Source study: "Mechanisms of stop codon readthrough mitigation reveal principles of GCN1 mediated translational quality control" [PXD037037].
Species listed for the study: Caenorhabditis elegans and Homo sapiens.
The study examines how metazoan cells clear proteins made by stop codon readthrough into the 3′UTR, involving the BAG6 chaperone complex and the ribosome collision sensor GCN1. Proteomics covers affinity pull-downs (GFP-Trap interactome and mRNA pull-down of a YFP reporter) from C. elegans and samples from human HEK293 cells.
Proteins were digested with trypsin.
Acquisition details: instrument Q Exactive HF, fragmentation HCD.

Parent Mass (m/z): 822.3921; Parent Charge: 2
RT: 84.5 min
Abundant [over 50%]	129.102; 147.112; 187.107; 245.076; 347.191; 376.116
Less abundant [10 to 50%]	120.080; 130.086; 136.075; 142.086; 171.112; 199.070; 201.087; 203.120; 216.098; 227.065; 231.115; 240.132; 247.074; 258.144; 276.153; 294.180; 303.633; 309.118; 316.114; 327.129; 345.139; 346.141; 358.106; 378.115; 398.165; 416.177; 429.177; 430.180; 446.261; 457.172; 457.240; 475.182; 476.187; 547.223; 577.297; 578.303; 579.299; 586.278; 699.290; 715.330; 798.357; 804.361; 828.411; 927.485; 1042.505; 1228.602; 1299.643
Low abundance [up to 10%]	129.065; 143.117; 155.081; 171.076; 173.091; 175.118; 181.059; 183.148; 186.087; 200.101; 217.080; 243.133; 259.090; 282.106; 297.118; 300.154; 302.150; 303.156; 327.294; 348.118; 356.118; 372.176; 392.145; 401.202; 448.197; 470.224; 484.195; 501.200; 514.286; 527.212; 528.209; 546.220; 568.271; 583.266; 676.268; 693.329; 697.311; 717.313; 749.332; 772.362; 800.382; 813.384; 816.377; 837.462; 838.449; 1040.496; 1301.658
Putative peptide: ESQAK(cm)DVIEEYFK [fair]
Observed mass: 1642.770 Da
Fragment assignments:
m/z 120.080: imm(F)
m/z 129.102: y1-H2O
m/z 130.086: y1-NH3
m/z 136.075: imm(Y)
m/z 147.112: y1
m/z 199.070: b2-H2O
m/z 217.080: b2
m/z 294.180: y2
m/z 327.129: b3-H2O
m/z 345.139: b3
m/z 372.176: internal IEE
m/z 398.165: b4-H2O
m/z 401.202: internal K(cm)DV
m/z 416.177: b4
m/z 457.240: y3
m/z 514.286: internal K(cm)DVI
m/z 568.271: y4-H2O
m/z 586.278: y4
m/z 697.311: y5-H2O
m/z 699.290: b6-H2O
m/z 715.330: y5
m/z 717.313: b6
m/z 749.332: b12^2+
m/z 798.357: b7-H2O
m/z 813.384: parent-H2O^2+
m/z 816.377: b7
m/z 828.411: y6
m/z 927.485: y7
m/z 1040.496: b9-H2O
m/z 1042.505: y8
m/z 1228.602: y9
m/z 1299.643: y10